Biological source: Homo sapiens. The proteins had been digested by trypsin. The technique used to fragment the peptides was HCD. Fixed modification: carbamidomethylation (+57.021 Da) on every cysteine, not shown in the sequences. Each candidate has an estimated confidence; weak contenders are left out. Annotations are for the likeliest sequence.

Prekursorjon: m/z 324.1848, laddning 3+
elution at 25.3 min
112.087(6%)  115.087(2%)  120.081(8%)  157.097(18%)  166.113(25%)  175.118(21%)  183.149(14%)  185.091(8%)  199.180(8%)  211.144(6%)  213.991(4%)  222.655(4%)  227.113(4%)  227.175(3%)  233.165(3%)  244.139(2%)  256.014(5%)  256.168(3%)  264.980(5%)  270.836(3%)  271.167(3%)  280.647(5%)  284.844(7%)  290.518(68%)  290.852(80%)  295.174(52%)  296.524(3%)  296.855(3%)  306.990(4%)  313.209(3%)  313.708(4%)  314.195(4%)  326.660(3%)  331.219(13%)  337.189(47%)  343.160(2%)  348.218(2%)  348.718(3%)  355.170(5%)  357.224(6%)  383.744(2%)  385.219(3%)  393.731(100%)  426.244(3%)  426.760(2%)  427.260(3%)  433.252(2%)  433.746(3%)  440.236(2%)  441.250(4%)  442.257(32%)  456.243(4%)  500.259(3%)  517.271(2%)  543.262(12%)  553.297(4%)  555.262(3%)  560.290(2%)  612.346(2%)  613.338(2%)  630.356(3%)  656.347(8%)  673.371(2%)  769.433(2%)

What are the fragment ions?
175.118 y1 +R | 331.219 y2 +R | 166.113 y2(2+) | 560.290 y4 +ND | 280.647 y4(2+) | 673.371 y5 +L | 337.189 y5(2+) | 393.731 y6(2+) +L | 442.257 y7(2+) +P | 295.174 y7(3+) | 185.091 b2 +SP | 313.209 y2-H2O | 314.195 y2-NH3 | 543.262 y4-NH3 | 656.347 y5-NH3 | 769.433 y6-NH3 | 385.219 y6-NH3(2+) | 433.252 y7-H2O(2+) | 433.746 y7-NH3(2+) | 157.097 a2 | 183.149 internal PL-CO | 199.180 internal LL-CO | 211.144 internal PL | 227.175 internal LL | 343.160 internal LND | 456.243 internal LLND | 553.297 internal PLLND | 112.087 imm(R-NH3)

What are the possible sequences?
1. SPLLNDRR - 99%